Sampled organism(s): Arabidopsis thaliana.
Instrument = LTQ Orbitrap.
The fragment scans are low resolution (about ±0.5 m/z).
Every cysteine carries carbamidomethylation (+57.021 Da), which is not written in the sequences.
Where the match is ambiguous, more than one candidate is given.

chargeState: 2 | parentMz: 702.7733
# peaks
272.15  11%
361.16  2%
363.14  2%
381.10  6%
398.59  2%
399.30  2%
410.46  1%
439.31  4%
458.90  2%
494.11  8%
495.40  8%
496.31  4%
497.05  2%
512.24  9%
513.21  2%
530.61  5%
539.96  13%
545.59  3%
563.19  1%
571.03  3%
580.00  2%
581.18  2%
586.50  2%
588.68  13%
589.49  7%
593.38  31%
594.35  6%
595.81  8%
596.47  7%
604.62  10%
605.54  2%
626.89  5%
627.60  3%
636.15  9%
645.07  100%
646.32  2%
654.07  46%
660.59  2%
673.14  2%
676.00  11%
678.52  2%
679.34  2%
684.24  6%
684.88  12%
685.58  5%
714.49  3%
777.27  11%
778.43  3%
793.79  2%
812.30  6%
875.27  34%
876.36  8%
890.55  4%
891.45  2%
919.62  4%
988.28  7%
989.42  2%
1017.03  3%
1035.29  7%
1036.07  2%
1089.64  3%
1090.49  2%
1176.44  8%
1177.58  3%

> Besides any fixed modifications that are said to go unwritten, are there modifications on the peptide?
Yes, as follows: phosphorylation on S6 and phosphorylation on S10.

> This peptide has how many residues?
The peptide has 12 residues.

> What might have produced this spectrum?
EVSTLS(+79.97)DPGS(+79.97)PR - confident, 99%

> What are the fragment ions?
272.15 = y2, 439.31 = y3, 495.40 = y5-H3PO4, 512.24 = b5-H2O, 539.96 = y10-H3PO4^2, 588.68 = y10^2, 593.38 = y5, 594.35 = y5 iso1, 654.07 = p-H3PO4^2, 777.27 = y7-H3PO4, 778.43 = y7-H3PO4 iso1, 812.30 = b7, 875.27 = y7, 876.36 = y7 iso1, 988.28 = y8, 989.42 = y8 iso1, 1035.29 = b10-H3PO4, 1176.44 = y10

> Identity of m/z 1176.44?
Ion: y10. m/z: 1176.44. Corresponds to the last 10 residues (STLSDPGSPR), charge 1+.

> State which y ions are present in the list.
y2, y3, y5, y7, y8 and y10.